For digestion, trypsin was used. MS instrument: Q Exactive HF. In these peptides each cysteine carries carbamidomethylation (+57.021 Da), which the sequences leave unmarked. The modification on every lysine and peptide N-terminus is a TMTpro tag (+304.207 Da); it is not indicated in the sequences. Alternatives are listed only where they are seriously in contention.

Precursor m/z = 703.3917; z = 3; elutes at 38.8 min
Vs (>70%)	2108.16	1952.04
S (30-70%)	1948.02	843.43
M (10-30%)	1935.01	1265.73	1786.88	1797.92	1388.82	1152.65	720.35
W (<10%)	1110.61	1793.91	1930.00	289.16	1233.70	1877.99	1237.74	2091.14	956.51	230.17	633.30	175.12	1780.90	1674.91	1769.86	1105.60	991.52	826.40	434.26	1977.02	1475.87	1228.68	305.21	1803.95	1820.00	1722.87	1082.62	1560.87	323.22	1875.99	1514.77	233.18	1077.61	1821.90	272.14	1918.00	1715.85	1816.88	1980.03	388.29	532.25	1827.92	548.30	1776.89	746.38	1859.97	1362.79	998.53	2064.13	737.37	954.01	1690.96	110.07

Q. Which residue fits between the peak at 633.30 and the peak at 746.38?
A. Gap of 113.08 observed, consistent with residue mass 113.08 for leucine or isoleucine (L/I).

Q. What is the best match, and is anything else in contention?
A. ENGDKIPITNENR (99%)

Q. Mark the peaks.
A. 175.12 = y(1), 272.14 = y(2)-NH3, 289.16 = y(2), 305.21 = whole tag, 434.26 = b(1), 532.25 = y(4), 548.30 = b(2), 633.30 = y(5), 720.35 = b(4), 746.38 = y(6), 826.40 = y(7)-NH3, 843.43 = y(7), 956.51 = y(8), 1152.65 = b(5), 1237.74 = a(6), 1265.73 = b(6), 1362.79 = b(7), 1388.82 = y(9), 1475.87 = b(8), 1560.87 = y(11), 1674.91 = y(12), 1690.96 = b(10), 1820.00 = b(11), 2108.16 = precursor

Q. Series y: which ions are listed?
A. y1, y2, y4, y5, y6, y7, y8, y9, y11 and y12.

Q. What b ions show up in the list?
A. b1, b2, b4, b5, b6, b7, b8, b10 and b11.

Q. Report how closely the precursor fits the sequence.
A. Calc. m/z 703.3912, error +0.7 ppm.

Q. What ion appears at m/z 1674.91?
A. m/z 1674.91: y(12), the last 12 residues (NGDKIPITNENR), charge 1+.